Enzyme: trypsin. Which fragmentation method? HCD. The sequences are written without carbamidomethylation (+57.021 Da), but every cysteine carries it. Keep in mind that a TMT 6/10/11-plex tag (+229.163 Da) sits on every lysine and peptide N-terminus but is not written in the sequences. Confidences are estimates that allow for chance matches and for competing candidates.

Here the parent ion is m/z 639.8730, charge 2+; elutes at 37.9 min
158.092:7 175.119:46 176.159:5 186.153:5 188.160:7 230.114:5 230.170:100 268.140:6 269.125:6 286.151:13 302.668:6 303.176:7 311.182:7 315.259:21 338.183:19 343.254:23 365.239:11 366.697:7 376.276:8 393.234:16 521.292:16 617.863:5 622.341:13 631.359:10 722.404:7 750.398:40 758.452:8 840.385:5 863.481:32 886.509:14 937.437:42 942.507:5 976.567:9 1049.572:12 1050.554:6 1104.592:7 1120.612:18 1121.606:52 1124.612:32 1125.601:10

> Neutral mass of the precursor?
First m/z − 1.00728, then × 2: 1277.731 Da.

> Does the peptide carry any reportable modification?
No.

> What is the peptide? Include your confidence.
1) YQTQLIQR - confident

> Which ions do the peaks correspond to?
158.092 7 y1-NH3+
175.119 46 y1+
176.159 5 none
186.153 5 none
188.160 7 none
230.114 5 none
230.170 100 intact tag
268.140 6 none
269.125 6 none
286.151 13 y2-NH3+
302.668 6 none
303.176 7 y2+
311.182 7 none
315.259 21 none
338.183 19 none
343.254 23 none
365.239 11 a1+
366.697 7 none
376.276 8 none
393.234 16 b1+
521.292 16 b2+
617.863 5 none
622.341 13 b3+
631.359 10 parent-NH3++
722.404 7 a4+
750.398 40 b4+
758.452 8 y6+
840.385 5 none
863.481 32 b5+
886.509 14 y7+
937.437 42 none
942.507 5 none
976.567 9 b6+
1049.572 12 none
1050.554 6 none
1104.592 7 none
1120.612 18 none
1121.606 52 none
1124.612 32 none
1125.601 10 none

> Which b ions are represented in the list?
b1, b2, b3, b4, b5 and b6.